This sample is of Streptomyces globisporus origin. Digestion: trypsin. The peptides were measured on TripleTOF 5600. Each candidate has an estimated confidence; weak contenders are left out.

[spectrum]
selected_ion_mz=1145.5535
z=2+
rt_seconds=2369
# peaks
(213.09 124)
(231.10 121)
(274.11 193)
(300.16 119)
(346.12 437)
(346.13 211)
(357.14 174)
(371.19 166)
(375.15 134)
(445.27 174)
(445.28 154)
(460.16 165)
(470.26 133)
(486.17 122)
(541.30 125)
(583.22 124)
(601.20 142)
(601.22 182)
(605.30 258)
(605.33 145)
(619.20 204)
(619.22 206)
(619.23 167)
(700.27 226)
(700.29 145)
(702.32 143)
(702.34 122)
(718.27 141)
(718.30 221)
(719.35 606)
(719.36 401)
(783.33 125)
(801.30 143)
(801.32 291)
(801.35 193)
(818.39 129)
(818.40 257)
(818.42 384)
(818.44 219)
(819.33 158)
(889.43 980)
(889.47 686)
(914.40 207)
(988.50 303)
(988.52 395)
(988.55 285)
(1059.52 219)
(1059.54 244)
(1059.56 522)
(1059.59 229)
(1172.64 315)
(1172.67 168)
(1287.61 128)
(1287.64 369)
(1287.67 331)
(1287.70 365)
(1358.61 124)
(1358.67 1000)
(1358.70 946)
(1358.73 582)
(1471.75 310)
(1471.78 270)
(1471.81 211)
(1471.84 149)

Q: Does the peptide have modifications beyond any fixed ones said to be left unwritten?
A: Yes, record carbamidomethylation on C18.

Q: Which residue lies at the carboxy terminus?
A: Lysine, K.

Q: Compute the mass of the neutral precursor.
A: It comes to 2289.092 Da, via (m/z − 1.00728) × 2.

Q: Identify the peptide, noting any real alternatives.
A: SGETEDVTIADLAVAVNC[+57.0215]GQIK [firm, 99%]

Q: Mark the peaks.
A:
| m/z | ion |
|---|---|
| 231.10 | ET internal |
| 274.11 | b3 |
| 346.12 | TED internal |
| 357.14 | b4-H2O |
| 371.19 | ADLA internal |
| 375.15 | b4 |
| 445.27 | y4 |
| 460.16 | NC[+57.0215]GQ internal |
| 486.17 | b5-H2O |
| 601.22 | b6-H2O |
| 605.30 | y5 |
| 619.22 | b6 |
| 700.27 | b7-H2O |
| 702.32 | y6-NH3 |
| 719.35 | y6 |
| 801.32 | b8-H2O |
| 818.42 | y7 |
| 819.33 | b8 |
| 914.40 | b9-H2O |
| 988.52 | y9 |
| 1059.56 | y10 |
| 1172.64 | y11 |
| 1287.67 | y12 |
| 1358.70 | y13 |
| 1471.78 | y14 |

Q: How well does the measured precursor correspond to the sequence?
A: The deviation from the calculated m/z of 1145.5652 is -10.2 ppm.

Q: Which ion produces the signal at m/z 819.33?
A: m/z 819.33 is assigned as b8, that is, the first 8 residues (SGETEDVT), charge 1+.

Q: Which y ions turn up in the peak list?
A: y4, y5, y6, y7, y9, y10, y11, y12, y13 and y14.